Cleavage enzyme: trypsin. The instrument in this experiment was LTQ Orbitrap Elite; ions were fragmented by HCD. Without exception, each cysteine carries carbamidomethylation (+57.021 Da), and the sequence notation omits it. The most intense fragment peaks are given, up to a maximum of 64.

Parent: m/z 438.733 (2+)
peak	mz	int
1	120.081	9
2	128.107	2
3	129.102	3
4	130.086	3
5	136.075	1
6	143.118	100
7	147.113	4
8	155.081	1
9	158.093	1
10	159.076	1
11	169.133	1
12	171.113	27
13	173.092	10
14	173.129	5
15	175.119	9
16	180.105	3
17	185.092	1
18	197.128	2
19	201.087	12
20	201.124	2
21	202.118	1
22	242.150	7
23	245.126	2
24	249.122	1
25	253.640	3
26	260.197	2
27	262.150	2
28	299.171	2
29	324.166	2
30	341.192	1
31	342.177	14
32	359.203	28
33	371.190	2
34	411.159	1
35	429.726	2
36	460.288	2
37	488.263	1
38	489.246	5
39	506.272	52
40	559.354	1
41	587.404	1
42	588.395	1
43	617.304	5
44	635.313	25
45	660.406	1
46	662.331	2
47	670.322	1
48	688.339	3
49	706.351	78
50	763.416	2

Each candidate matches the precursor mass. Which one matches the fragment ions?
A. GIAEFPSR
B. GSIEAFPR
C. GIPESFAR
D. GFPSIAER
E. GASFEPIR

A. How many b and y ions does each candidate match? 10 for A, 1 for B, 3 for C, 1 for D and 1 for E.

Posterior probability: 99%
Peak identities:
mz,ion
175.12,y1
262.15,y2
359.20,y3
506.27,y4
253.64,y4^2
635.31,y5
706.35,y6
171.11,b2
242.15,b3
371.19,b4
158.09,y1-17
245.13,y2-17
341.19,y3-18
342.18,y3-17
488.26,y4-18
489.25,y4-17
617.30,y5-18
688.34,y6-18
143.12,a2
429.73,p-18^2
173.09,internal-AE-28
185.09,internal-PS
201.09,internal-AE
120.08,F immonium